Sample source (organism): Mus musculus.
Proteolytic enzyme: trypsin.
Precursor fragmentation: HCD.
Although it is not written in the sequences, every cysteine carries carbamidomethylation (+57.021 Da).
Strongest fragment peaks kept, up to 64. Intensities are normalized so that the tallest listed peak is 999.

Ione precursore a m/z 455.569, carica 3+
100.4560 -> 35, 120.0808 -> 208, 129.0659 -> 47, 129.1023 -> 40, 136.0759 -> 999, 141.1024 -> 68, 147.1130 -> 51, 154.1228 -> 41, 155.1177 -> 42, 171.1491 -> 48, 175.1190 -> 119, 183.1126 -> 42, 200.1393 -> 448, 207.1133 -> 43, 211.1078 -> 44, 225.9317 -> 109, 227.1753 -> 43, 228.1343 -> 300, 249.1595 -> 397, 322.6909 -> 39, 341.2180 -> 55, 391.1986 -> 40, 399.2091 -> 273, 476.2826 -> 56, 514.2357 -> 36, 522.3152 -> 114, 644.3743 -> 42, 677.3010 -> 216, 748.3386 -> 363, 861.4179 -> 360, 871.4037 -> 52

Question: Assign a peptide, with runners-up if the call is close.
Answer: YINILAYDHSR
Estimated probability: 99%

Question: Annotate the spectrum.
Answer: immonium Y 136.0759; int(IN-CO) 200.1393; a2 249.1595; y6 748.3386; y7 861.4179; int(IN) 228.1343; y3 399.2091; y5 677.3010; y1 175.1190; int(INI) 341.2180; int(IL) 227.1753; b3 391.1986; y4 514.2357

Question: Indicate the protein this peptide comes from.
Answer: Receptor-type tyrosine-protein phosphatase gamma (Ptprg, Q05909), residues 877 to 887.

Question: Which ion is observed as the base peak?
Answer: m/z 136.0759 is due to immonium Y, that is, the immonium ion of tyrosine.